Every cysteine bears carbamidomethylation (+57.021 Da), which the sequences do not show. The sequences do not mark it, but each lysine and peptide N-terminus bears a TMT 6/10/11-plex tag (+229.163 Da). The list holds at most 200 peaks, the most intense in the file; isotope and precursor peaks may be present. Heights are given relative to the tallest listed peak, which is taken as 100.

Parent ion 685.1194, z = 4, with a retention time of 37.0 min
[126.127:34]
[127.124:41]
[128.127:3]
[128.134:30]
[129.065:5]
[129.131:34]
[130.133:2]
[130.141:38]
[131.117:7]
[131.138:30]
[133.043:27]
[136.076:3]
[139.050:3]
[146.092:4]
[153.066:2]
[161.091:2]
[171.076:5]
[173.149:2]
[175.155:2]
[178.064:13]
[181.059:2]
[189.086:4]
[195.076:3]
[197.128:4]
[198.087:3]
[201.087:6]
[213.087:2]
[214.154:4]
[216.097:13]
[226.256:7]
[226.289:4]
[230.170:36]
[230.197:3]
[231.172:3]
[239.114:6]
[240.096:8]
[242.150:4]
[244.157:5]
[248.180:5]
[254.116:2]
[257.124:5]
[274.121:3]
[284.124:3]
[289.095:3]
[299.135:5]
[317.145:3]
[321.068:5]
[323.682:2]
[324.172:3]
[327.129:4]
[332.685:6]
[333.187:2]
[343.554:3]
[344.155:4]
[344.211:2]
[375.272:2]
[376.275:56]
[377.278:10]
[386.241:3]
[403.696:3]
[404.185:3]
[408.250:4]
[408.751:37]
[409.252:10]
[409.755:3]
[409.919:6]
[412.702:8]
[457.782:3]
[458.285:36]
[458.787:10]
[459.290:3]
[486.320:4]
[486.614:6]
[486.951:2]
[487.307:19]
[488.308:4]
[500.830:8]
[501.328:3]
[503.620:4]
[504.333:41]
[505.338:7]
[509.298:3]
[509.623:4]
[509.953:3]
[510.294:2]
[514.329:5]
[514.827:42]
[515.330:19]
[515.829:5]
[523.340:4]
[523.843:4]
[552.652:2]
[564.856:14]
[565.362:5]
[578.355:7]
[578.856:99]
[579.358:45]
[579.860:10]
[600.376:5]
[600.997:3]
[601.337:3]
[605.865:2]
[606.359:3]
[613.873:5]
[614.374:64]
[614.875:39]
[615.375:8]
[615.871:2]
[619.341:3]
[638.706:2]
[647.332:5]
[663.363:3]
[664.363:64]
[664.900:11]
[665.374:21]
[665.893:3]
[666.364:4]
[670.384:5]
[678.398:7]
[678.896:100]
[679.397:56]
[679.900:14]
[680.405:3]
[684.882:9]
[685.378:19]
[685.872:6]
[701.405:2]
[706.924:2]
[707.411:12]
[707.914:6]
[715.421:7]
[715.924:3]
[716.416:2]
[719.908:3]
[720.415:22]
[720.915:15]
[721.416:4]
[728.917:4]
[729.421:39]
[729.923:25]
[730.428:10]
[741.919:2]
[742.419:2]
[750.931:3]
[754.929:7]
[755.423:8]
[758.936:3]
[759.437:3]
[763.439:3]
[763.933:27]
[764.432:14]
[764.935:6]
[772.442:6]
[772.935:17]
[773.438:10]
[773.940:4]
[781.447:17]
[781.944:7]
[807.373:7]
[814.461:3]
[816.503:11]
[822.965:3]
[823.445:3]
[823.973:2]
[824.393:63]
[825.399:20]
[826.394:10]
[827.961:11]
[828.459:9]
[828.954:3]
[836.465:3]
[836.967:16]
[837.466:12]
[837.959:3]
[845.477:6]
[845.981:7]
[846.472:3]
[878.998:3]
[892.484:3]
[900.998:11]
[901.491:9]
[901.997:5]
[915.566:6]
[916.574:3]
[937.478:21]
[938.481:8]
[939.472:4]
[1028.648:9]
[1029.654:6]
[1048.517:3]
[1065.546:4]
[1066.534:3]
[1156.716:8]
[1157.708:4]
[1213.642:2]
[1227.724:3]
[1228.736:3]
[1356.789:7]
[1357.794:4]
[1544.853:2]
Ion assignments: y1 = 376.28, y2 = 504.33, y3 = 664.36, y3(2+) = 332.69, y4 = 824.39, y4(2+) = 412.70, y5 = 937.48, b1 = 344.21, b3 = 816.50, b3(2+) = 408.75, b4 = 915.57, b4(2+) = 458.29, b5 = 1028.65, b5(2+) = 514.83, b6 = 1156.72, b6(2+) = 578.86, b7(2+) = 614.37, b8 = 1356.79, b8(2+) = 678.90, b9(2+) = 729.42, b10 = 1544.85, b10(2+) = 772.94, b11(2+) = 836.97, b12(2+) = 901.00, y2-H2O = 486.32, y2-NH3 = 487.31, y2-NH3(2+) = 244.16, y3-NH3 = 647.33, y3-NH3(2+) = 324.17, y4-NH3 = 807.37, y4-NH3(2+) = 404.19, y6-NH3 = 1048.52, b7-NH3(2+) = 605.87, b8-NH3(2+) = 670.38, b9-H2O(2+) = 720.42, b10-H2O(2+) = 763.93, b11-H2O(2+) = 827.96, b12-NH3(2+) = 892.48, int(TS-CO) = 161.09, int(TS-H2O) = 171.08, int(TS) = 189.09, int(SQ-H2O) = 198.09, int(AE) = 201.09, int(LQ-CO) = 214.15, int(SQ) = 216.10, int(LQ) = 242.15, int(QQ) = 257.12, int(LC) = 274.12, int(CQ) = 289.10, int(TSQ-H2O) = 299.14, int(TSQ) = 317.15, int(CC) = 321.07, int(SQQ) = 344.16, immonium C(cam) = 133.04, cleaved tag = 230.17, tag reporter = 126.13, tag reporter = 127.12, tag reporter = 128.13, tag reporter = 128.13, tag reporter = 129.13, tag reporter = 130.13, tag reporter = 130.14, tag reporter = 131.14, cleaved tag 13C = 231.17, y3(2+) 13C = 333.19, y1 13C = 377.28, b3(2+) 13C = 409.25, b3(2+) 13C2 = 409.76, b4(2+) 13C = 458.79, b4(2+) 13C2 = 459.29, y2-NH3 13C = 488.31, y2 13C = 505.34, b5(2+) 13C = 515.33, b5(2+) 13C2 = 515.83, b6(2+) 13C = 579.36, b6(2+) 13C2 = 579.86, b7(2+) 13C = 614.88, b7(2+) 13C2 = 615.38, b8(2+) 13C = 679.40, b8(2+) 13C2 = 679.90, b8(2+) 13C3 = 680.41, b9-H2O(2+) 13C = 720.92, b9-H2O(2+) 13C2 = 721.42, b9(2+) 13C = 729.92, b9(2+) 13C2 = 730.43, b10-H2O(2+) 13C = 764.43, b10-H2O(2+) 13C2 = 764.94, b10(2+) 13C = 773.44, b10(2+) 13C2 = 773.94, y4 13C = 825.40, b11-H2O(2+) 13C = 828.46, b11-H2O(2+) 13C2 = 828.95, b11(2+) 13C = 837.47, b4 13C = 916.57, y5 13C = 938.48, b5 13C = 1029.65, b8 13C = 1357.79
Possible identities:
* NKDVLQAETSQQLCCQK (confident, 99%)
Modified residues: only the fixed ones; Calculated monoisotopic mass: 2736.4507 Da; Matched intensity: 77%; Bonds covered: 15 of 16; Protein: Sorting nexin-6 (SNX6, Q9UNH7); Residues: 334-350; Organism: Homo sapiens; Stretches of unproven order: K2-D3

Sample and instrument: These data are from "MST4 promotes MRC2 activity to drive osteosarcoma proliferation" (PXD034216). This one is from Homo sapiens. Sample conditions: strain: SaOS-2; material: osteosarcoma cells; tmt mix: MST4 overexpression and empty vector control, three replicates each. The proteins underwent trypsin digestion. Setup: Orbitrap Fusion, HCD.